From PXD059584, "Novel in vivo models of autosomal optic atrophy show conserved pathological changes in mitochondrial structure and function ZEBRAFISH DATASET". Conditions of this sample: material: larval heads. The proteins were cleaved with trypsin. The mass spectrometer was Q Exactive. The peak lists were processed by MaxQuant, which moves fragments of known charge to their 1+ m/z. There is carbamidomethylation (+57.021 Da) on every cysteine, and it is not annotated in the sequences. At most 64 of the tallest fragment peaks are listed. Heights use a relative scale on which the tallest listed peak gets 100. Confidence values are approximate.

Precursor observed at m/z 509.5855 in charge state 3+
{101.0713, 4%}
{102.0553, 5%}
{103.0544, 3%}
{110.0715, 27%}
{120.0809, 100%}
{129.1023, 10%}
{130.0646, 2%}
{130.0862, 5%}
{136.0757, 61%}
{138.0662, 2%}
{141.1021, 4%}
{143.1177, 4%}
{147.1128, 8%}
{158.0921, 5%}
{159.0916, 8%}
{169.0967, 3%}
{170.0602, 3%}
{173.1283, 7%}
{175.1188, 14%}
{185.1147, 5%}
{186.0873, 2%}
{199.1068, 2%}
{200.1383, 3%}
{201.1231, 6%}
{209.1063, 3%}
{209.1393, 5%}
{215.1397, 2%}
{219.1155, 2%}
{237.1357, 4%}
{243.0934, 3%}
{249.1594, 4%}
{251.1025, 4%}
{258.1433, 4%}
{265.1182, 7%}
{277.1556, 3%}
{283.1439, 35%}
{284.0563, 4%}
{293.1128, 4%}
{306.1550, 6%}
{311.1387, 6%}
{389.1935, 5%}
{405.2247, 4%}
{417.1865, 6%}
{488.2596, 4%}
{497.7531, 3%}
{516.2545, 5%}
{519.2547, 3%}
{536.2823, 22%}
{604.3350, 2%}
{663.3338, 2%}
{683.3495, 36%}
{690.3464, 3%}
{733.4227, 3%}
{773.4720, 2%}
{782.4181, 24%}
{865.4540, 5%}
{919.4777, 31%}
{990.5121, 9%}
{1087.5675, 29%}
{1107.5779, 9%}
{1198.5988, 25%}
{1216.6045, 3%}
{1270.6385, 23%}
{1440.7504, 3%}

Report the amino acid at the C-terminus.
R = arginine.

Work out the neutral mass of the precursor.
1525.735 Da [(m/z − 1.00728) × 3].

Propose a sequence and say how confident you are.
FYEPAHVFPYTR
How sure: 0.99

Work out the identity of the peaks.
102.0553: imm(E), 110.0715: imm(H), 120.0809: imm(F), 136.0757: imm(Y), 141.1021: int. PA-28, 158.0921: y1-17, 169.0967: int. PA, 175.1188: y1, 209.1393: int. HV-28, 237.1357: int. HV, 265.1182: int. YT, 283.1439: a2, 293.1128: int. YE, 306.1550: int. PAH, 311.1387: b2, 405.2247: int. PAHV, 519.2547: y4-17, 536.2823: y4, 683.3495: y5, 690.3464: y11^2+, 782.4181: y6, 919.4777: y7, 990.5121: y8, 1087.5675: y9, 1198.5988: y10-18, 1216.6045: y10

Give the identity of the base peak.
The peak at m/z 120.0809 comes from imm(F), that is, the immonium ion of phenylalanine.